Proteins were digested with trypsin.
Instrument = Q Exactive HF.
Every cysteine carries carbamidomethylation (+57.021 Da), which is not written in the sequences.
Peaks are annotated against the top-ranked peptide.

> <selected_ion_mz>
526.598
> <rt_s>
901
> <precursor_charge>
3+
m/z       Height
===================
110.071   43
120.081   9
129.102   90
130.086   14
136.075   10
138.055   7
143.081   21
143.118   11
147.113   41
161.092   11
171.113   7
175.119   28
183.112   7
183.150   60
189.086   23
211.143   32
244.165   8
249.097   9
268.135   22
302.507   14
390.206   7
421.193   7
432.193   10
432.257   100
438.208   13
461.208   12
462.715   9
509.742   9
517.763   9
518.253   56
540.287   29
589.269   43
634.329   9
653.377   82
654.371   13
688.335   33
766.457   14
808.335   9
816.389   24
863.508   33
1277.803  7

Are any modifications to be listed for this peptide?
No.

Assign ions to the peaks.
175.119 y1 | 461.208 y4 | 589.269 y5 | 688.335 y6 | 816.389 y7 | 438.208 b4 | 268.135 b5^2 | 634.329 b6 | 249.097 b2-NH3 | 110.071 Imm-H

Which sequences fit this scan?
QHTAPVQQVQDNGR, 99%